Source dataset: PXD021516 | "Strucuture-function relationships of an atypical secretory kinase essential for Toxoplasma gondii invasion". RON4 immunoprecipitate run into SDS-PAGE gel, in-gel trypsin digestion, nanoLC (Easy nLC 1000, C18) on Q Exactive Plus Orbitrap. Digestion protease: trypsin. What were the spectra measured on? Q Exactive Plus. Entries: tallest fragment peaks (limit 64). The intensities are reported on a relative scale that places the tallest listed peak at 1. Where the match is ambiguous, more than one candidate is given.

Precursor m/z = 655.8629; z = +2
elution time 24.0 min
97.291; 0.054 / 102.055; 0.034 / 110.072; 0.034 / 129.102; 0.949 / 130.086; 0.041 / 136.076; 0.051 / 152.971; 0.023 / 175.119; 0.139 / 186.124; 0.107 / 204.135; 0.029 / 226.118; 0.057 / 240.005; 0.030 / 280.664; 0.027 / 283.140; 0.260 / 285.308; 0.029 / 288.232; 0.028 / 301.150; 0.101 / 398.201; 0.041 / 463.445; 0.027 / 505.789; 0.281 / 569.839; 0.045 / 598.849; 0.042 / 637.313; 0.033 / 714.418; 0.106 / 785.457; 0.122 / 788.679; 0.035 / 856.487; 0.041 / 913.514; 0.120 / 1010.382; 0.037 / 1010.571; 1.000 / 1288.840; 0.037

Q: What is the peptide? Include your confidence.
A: DGKPGAAGQALAVR (99%)

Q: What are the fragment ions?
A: y1 = 175.119; y7 = 714.418; y8 = 785.457; y9 = 856.487; y10 = 913.514; y11 = 1010.571; y11 2+ = 505.789; y12 2+ = 569.839; b3 = 301.150; b4 = 398.201; b3-H2O = 283.140; int. GK = 186.124; int. PGA = 226.118

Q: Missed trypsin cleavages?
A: None were missed.

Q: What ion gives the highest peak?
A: m/z 1010.571 is assigned as y11, that is, the last 11 residues (PGAAGQALAVR), charge 1+.